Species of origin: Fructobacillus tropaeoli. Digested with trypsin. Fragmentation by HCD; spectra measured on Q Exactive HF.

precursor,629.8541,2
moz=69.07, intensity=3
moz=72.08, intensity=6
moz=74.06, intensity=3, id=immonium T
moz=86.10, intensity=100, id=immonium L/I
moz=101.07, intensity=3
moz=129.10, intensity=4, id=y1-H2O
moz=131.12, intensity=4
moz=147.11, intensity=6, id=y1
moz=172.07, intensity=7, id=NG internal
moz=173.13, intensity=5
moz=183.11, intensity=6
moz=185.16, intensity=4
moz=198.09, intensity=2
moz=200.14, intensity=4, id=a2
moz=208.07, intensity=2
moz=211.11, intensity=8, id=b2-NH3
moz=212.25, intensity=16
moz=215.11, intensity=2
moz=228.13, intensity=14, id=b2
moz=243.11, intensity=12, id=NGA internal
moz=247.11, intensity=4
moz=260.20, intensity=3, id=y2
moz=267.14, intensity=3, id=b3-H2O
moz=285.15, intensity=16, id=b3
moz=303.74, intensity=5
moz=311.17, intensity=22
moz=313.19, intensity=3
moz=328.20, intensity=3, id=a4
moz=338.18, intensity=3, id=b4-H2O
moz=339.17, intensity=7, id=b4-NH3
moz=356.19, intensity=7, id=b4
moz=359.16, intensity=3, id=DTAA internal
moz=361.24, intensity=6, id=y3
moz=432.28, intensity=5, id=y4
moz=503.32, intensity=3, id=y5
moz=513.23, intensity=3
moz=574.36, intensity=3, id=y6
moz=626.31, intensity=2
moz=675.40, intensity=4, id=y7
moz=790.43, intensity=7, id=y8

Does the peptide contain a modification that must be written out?
No, none to report.

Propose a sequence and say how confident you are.
INGAIDTAAATIK [confident]

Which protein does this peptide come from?
Superfamily II DNA and RNA helicase (SrmB) (R53137_KAKDMLNK_01056, A0ABN9YUM9), residues 378 to 390; it is shared, with other genes numbering 1.

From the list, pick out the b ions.
b2, b3 and b4.

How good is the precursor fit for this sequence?
Computed m/z 629.8537, giving +0.6 ppm error.

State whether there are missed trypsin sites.
Count: 0.